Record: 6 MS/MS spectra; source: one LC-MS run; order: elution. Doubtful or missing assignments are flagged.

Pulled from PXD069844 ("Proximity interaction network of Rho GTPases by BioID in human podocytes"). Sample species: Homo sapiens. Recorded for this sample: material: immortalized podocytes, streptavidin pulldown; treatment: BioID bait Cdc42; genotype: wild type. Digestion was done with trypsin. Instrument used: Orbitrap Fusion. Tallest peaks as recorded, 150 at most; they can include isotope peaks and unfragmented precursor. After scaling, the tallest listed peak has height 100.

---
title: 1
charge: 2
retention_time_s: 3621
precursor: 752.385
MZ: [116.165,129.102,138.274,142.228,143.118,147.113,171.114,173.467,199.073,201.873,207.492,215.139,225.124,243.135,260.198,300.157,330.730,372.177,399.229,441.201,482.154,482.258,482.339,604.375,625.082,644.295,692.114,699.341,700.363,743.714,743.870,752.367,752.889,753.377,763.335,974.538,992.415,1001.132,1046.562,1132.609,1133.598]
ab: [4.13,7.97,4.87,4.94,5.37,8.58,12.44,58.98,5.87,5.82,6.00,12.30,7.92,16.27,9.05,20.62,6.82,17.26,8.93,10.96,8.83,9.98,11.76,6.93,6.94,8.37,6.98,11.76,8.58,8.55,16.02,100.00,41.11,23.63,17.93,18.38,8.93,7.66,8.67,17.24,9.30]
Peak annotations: 147.113 is y1 +K | 260.198 is y2 +L | 604.375 is y5 +TDK | 974.538 is y8 +NQQ | 1132.609 is y10 +SA | 243.135 is b2 +(fo)-TI | 372.177 is b3 +E | 644.295 is b6 +SAN | 129.102 is y1-H2O | 225.124 is b2-H2O | 441.201 is b4-H2O | 215.139 is a2 | 743.870 is precursor-NH3++
Top candidate: (fo)-TIESANQQTDKLK (prob. 85%)
Calculated mass: 1502.7577 Da; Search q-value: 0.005

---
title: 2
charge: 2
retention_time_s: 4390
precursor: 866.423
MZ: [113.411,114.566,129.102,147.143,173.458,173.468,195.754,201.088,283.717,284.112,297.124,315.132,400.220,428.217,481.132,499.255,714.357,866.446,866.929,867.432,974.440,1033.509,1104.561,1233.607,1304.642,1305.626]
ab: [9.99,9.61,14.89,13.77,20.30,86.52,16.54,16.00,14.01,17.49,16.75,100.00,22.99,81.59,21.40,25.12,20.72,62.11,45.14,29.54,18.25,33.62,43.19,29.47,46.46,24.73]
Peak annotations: 1104.561 is y10 | 1233.607 is y11 +E | 1304.642 is y12 +A | 201.088 is b2 +(fo)-TA | 315.132 is b3 +N | 428.217 is b4 +L | 499.255 is b5 +A | 129.102 is y1-H2O | 297.124 is b3-H2O | 400.220 is a4
Top candidate: (fo)-TANLAEANASEEDKIK (prob. 35%)

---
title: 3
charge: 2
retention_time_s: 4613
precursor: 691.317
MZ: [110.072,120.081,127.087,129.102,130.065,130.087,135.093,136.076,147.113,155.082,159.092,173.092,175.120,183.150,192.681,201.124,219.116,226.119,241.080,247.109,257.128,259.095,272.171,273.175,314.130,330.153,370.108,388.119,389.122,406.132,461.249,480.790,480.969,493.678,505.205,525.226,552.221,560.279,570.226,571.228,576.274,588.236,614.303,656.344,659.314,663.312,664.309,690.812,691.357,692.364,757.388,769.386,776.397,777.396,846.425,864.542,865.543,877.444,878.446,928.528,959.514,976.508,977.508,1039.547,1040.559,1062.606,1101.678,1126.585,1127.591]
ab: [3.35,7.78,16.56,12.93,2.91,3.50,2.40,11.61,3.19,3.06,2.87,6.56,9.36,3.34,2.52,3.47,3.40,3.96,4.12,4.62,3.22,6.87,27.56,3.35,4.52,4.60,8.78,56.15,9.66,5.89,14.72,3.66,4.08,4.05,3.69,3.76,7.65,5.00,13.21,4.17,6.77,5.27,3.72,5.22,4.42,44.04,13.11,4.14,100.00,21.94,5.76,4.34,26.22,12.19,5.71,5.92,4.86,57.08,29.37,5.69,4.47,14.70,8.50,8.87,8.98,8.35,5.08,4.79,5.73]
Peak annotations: 175.120 is y1 +R | 461.249 is y4 +ASQ | 576.274 is y5 +D | 663.312 is y6 +S | 776.397 is y7 +I | 877.444 is y8 +T | 976.508 is y9 +V | 259.095 is b2 +(fo)-TE | 406.132 is b3 +M(ox) | 505.205 is b4 +V | 241.080 is b2-H2O | 388.119 is b3-H2O | 588.236 is b5-H2O | 201.124 is int(VT) | 389.122 is b3-H2O M+1 | 664.309 is y6 M+1 | 777.396 is y7 M+1 | 878.446 is y8 M+1 | 977.508 is y9 M+1
Top candidate: (fo)-TEM(ox)VTISDASQR (prob. 70%); alternatively T(fo)EM(ox)VTISDASQR (prob. 15%)
Too few site-determining ions to place the modification firmly.

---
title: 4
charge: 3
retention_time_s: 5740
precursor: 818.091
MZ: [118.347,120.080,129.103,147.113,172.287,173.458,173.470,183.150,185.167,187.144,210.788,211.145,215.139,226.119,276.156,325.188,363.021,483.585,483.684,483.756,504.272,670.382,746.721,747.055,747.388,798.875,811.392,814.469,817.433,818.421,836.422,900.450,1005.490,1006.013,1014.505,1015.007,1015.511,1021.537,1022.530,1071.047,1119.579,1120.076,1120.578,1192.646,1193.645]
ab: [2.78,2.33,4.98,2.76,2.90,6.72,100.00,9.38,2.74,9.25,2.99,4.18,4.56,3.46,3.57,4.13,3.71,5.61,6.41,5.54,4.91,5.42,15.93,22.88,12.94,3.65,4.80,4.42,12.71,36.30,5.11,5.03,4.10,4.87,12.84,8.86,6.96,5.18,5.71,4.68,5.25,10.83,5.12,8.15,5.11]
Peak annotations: 147.113 is y1 +K | 276.156 is y2 +E | 504.272 is y4 +VE | 836.422 is y15++ | 900.450 is y16++ +Q | 1014.505 is y18++ +S(fo)L | 1071.047 is y19++ +L | 1119.579 is y20++ +P | 746.721 is y20+++ | 215.139 is b2 +IT | 129.103 is y1-H2O | 1005.490 is y18-H2O++ | 187.144 is a2 | 747.055 is y20+++ M+1 | 747.388 is y20+++ M+2 | 1015.007 is y18++ M+1 | 1015.511 is y18++ M+2 | 1120.076 is y20++ M+1 | 1120.578 is y20++ M+2
Top candidate: ITPLS(fo)LQTQGSSHETLNIVEEK (prob. 35%)

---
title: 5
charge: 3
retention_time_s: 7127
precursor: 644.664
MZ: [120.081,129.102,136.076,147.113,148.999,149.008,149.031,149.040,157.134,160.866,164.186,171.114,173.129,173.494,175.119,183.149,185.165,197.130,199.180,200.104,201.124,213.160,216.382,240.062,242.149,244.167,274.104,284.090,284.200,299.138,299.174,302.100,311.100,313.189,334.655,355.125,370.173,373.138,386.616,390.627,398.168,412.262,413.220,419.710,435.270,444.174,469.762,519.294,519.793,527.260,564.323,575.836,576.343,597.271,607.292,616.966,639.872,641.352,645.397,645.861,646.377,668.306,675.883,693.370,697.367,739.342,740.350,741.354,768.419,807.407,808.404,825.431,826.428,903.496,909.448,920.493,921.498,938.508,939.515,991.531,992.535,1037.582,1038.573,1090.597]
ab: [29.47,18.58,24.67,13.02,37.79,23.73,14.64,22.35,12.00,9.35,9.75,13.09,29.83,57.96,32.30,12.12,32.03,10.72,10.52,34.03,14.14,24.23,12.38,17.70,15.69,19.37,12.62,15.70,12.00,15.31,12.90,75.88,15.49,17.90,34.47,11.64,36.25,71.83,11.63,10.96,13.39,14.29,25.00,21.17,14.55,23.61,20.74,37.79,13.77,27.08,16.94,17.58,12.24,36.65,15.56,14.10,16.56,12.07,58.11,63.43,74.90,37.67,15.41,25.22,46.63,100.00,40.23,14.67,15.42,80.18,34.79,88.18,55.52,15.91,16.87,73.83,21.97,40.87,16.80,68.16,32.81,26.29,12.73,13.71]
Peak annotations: no assignments
Top candidate: unidentified

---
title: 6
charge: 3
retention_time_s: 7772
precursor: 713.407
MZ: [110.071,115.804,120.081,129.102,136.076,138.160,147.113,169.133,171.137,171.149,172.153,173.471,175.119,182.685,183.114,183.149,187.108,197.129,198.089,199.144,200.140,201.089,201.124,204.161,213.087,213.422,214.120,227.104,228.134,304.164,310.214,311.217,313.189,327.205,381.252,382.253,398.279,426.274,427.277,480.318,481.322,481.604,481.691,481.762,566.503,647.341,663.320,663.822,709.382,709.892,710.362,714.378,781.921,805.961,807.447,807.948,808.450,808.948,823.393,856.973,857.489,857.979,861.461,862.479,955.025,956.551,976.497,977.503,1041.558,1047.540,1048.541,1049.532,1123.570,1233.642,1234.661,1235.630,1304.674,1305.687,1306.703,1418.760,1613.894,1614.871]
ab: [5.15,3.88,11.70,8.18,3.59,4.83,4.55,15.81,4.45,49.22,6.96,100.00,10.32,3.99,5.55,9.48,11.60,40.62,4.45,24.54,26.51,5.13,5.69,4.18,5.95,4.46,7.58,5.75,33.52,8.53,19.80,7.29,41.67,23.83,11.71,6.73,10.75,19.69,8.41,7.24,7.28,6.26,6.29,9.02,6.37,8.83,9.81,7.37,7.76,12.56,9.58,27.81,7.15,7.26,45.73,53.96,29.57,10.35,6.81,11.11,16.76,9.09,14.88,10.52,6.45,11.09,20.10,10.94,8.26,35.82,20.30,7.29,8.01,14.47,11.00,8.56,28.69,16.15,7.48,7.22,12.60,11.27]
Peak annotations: 175.119 is y1 +R | 304.164 is y2 +E | 647.341 is y5 +TLE | 861.461 is y7 +TL | 976.497 is y8 +D | 1047.540 is y9 +A | 1233.642 is y10 +K(cm) | 1304.674 is y11 +A | 709.382 is y12++ +I | 1613.894 is y14 +PV | 807.447 is y14++ | 856.973 is y15++ +V | 199.144 is b2 +VV | 313.189 is b3 +N | 426.274 is b4 +I | 171.149 is a2 | 398.279 is a4 | 310.214 is int(IVP) | 327.205 is int(VNI) | 381.252 is int(PVIA) | 172.153 is a2 M+1 | 311.217 is int(IVP) M+1 | 382.253 is int(PVIA) M+1 | 427.277 is b4 M+1 | 807.948 is y14++ M+1 | 808.450 is y14++ M+2 | 808.948 is y14++ M+3 | 977.503 is y8 M+1 | 1048.541 is y9 M+1 | 1305.687 is y11 M+1
Top candidate: VVNIVPVIAK(cm)ADTLTLEER (prob. 75%)